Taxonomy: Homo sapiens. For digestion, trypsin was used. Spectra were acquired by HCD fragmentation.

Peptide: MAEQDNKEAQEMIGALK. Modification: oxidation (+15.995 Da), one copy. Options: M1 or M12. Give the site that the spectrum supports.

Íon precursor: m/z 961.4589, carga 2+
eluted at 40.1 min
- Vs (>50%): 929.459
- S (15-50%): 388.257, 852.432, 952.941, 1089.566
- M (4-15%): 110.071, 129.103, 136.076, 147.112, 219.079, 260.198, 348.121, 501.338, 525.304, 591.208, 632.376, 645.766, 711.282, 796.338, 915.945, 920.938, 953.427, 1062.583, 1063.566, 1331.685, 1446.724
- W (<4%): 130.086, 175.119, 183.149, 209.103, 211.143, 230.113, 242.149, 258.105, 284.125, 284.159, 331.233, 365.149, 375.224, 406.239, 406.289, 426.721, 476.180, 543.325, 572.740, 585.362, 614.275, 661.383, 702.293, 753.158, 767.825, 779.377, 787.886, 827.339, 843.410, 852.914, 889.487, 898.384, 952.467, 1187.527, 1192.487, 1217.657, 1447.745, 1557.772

It is M1, and not M12, that fits b2 at 219.079, b11(2+) at 645.766 and y10 at 1089.566. So it is M1: M[Oxidation]AEQDNKEAQEMIGALK.

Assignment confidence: 0.99
Annotation: y4 at 388.26, y10 at 1089.57, p-17(2+) at 952.94, y1-18 at 129.10, y2 at 260.20, b11(2+) at 645.77, y1 at 147.11, b2 at 219.08, y13 at 1446.72, y5 at 501.34, y12 at 1331.69, y6 at 632.38, b3 at 348.12, b14(2+) at 796.34, b5 at 591.21, b12(2+) at 711.28, b8-64 at 898.38, int IGA at 242.15, y8 at 889.49, y14(2+) at 787.89, y14-17(2+) at 779.38, y1-17 at 130.09, y11 at 1217.66, y15-18(2+) at 843.41, y14-17 at 1557.77, y3 at 331.23, b13(2+) at 767.83, b4 at 476.18, b12-18(2+) at 702.29, b3-64 at 284.13, int EQ at 258.11, b10-17(2+) at 572.74, int EQ-28 at 230.11